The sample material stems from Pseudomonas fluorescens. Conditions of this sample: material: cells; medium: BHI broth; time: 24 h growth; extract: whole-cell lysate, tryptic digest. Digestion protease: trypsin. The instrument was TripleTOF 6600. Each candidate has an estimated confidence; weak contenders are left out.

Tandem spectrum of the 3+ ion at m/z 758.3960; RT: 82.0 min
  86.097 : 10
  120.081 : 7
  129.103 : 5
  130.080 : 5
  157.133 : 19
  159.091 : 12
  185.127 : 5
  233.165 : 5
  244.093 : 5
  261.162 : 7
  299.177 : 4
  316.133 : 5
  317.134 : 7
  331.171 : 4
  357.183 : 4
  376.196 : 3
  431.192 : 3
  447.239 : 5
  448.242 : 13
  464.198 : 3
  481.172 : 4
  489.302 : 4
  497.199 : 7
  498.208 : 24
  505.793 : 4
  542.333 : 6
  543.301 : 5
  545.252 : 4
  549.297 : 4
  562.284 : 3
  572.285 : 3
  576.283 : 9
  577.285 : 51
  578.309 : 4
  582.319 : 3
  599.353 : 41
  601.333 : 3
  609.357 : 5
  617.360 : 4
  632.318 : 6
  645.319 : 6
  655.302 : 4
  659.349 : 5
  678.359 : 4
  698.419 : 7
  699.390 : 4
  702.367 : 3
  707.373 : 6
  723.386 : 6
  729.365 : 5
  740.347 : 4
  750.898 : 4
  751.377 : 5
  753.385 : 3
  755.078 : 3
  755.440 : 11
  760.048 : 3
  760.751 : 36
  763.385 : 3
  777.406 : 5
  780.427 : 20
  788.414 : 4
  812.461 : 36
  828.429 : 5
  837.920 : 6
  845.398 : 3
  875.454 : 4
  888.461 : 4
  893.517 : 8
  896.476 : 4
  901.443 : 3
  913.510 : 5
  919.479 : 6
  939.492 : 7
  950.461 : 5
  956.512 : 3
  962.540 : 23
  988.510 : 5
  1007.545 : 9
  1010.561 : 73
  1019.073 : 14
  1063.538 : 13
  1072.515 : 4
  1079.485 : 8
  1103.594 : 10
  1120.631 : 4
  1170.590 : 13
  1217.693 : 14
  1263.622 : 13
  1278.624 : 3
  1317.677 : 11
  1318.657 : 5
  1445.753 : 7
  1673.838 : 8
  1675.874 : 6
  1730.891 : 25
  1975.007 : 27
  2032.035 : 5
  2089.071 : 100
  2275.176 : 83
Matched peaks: 86.10 immonium L/I, 120.08 immonium F, 129.10 y1-H2O, 157.13 a2, 185.13 b2, 299.18 b4, 431.19 int PFGE, 505.79 y11²⁺, 542.33 y5, 543.30 b6, 577.29 y12-NH3²⁺, 582.32 y6-NH3, 599.35 y6, 632.32 b12²⁺, 698.42 y7, 723.39 y14²⁺, 729.37 b8, 755.44 y8, 812.46 y9, 828.43 b9, 837.92 b17²⁺, 896.48 y10-NH3, 913.51 y10, 939.49 y18²⁺, 950.46 b20²⁺, 956.51 b10, 1010.56 y11, 1103.59 b11, 1170.59 y12, 1263.62 b12, 1317.68 y13, 1445.75 y14, 1673.84 y16, 1730.89 y17, 1975.01 y19, 2032.04 y20, 2089.07 y21
Match: ALGGPFGEVKFC(cam)PTGGVGPANIK, probability 0.99
Elemental formula: C103H161N27O29S | Calculated monoisotopic mass: 2272.1674 Da | Share of listed intensity explained: 53% | Cleavages seen: 18 of 22 | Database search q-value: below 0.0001